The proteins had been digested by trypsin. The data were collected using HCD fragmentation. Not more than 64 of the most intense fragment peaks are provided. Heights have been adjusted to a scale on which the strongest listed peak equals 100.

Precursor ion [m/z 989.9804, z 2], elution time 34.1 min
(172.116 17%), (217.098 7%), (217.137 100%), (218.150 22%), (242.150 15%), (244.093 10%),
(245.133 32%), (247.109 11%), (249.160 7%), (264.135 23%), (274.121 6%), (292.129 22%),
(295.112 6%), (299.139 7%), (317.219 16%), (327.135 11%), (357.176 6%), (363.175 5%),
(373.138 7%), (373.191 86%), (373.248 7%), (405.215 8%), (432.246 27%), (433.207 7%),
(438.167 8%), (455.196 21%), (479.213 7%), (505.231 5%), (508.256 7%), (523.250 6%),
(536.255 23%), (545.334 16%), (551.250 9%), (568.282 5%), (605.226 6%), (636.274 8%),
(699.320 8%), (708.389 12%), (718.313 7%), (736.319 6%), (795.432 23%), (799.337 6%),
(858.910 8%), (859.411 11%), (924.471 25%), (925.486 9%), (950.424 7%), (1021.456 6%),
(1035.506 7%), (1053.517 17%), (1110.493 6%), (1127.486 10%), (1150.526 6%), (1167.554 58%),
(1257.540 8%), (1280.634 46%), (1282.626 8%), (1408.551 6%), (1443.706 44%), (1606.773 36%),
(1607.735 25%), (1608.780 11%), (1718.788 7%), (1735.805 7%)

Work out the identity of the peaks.
218.150 y(2) +AK
317.219 y(3) +V
432.246 y(4) +D
545.334 y(5) +L
708.389 y(6) +Y
795.432 y(7) +S
924.471 y(8) +E
1053.517 y(9) +E
1167.554 y(10) +N
1280.634 y(11) +I
1443.706 y(12) +Y
1606.773 y(13) +Y
245.133 b(2) +MI
373.191 b(3) +Q
536.255 b(4) +Y
699.320 b(5) +Y
1035.506 y(9)-H2O
1150.526 y(10)-NH3
858.910 y(14)-H2O++
859.411 y(14)-NH3++
217.137 a(2)
508.256 a(4)
242.150 internal IQ
244.093 internal NE
264.135 internal QY-CO
292.129 internal QY
299.139 internal YY-CO
327.135 internal YY
357.176 internal INE
373.138 internal NEE
405.215 internal IQY
455.196 internal QYY
479.213 internal SYLD
568.282 internal IQYY

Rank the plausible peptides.
MIQYYINEESYLDVAK - 0.99

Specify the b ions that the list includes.
b2, b3, b4 and b5.

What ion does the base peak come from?
m/z 217.137 is assigned as a(2), that is, the first 2 residues (MI), charge 1+, minus CO.

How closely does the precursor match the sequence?
The computed m/z is 989.9770; the error is therefore +3.5 ppm.